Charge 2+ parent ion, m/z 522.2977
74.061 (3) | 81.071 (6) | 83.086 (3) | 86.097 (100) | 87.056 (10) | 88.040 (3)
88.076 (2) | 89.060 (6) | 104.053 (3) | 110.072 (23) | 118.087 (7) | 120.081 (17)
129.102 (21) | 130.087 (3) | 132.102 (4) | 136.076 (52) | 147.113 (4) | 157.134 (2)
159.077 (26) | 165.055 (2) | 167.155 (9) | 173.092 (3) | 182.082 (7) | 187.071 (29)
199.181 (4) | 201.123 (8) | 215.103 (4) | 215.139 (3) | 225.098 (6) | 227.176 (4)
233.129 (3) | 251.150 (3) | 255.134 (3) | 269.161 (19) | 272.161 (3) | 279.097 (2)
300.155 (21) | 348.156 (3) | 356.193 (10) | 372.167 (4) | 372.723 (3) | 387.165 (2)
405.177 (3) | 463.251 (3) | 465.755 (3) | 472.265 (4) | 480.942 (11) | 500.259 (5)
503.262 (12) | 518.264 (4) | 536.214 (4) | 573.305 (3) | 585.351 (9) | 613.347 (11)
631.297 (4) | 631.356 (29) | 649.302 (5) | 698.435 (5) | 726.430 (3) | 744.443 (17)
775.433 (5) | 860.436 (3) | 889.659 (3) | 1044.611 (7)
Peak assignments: imm(L/I) at 86.097, a1+ at 88.040, imm(H) at 110.072, imm(F) at 120.081, y1+ at 132.102, a2+ at 159.077, b2+ at 187.071, internal-LL-CO at 199.181, internal-SH at 225.098, internal-LL at 227.176, y2-H2O+ at 251.150, y2+ at 269.161, a3+ at 272.161, b3+ at 300.155, y3+ at 356.193, internal-FSH at 372.167, y6++ at 372.723, internal-KFSH at 500.259, y4+ at 503.262, y5-H2O+ at 613.347, y5+ at 631.356, y6-H2O+ at 726.430, y6+ at 744.443, b7+ at 775.433
Top hit: DALLKFSHI (confidence 0.99)
Modifications: none
Theoretical neutral mass: 1042.5811 Da
Mass error: -0.3 ppm
Matched intensity: 60%
Backbone bonds with an ion: 7 of 8
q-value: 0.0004
Protein: Bax inhibitor 1 (TMBIM6, P55061)
Protein's organism: Homo sapiens
Measured neutral mass: 1042.581 Da
Residues whose order the peaks leave open: D1-A2

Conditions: This sample is of Homo sapiens origin. Conditions of this sample: material: ovarian tumor tissue; clinical group: high-grade serous ovarian carcinoma; extract: MHC class I immunoprecipitated peptides (W6/32). Protease digestion: not performed. Data acquired on Q Exactive HF.